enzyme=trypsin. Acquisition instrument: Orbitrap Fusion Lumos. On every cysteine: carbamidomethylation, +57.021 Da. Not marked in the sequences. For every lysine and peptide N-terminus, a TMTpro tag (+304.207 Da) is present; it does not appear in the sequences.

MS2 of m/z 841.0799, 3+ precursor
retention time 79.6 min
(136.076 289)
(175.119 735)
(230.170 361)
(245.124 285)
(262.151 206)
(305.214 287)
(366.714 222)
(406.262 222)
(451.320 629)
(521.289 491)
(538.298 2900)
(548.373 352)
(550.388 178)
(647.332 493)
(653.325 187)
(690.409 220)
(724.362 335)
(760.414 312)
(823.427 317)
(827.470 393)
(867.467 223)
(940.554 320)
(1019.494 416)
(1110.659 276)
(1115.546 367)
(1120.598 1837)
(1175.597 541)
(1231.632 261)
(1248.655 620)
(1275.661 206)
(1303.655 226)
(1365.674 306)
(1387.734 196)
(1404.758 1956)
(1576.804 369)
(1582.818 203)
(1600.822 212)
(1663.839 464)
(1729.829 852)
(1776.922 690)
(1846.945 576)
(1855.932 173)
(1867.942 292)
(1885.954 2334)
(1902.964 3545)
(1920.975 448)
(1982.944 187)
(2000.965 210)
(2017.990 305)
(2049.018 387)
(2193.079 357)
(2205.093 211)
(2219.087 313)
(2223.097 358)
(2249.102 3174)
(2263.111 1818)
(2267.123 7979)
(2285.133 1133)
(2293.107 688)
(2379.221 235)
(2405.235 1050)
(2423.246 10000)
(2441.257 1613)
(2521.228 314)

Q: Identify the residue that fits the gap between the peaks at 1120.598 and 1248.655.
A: Difference 128.057, in line with glutamine (Q) (residue mass 128.059).

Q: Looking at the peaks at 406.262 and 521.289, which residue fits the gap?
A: Gap of 115.027 observed, consistent with residue mass 115.027 for aspartate (D).

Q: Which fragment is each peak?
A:
y1: 175.119
y2: 262.151
y4: 538.298
y5: 653.325
y6: 724.362
y7: 823.427
y10: 1120.598
y11: 1248.655
y12: 1404.758
y14: 1576.804
y15: 1663.839
y16: 1776.922
b1: 406.262
b2: 521.289
y2-NH3: 245.124
y11-NH3: 1231.632
y12-NH3: 1387.734
y18-H3PO4: 1902.964
y18-H2O: 1982.944
y19-H3PO4: 2017.990
b4-H3PO4: 647.332
b5-H3PO4: 760.414
b8-H3PO4: 1019.494
b9-H3PO4: 1175.597
b10-H3PO4: 1303.655
b13-H3PO4: 1600.822
b16-H3PO4: 1885.954
b17-H3PO4: 2049.018
precursor: 2521.228
imm. Y: 136.076
tag ion: 305.214

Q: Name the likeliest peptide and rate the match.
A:
1) TDGS(+79.97)ISGDRQPVTVADYISR (0.98)

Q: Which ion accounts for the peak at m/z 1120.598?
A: Ion: y10. m/z: 1120.598. Corresponds to the last 10 residues (PVTVADYISR), charge 1+.

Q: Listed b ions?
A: b1 and b2.

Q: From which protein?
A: RNA-binding protein FXR2 (Fxr2, Q9WVR4), residues 599 to 618.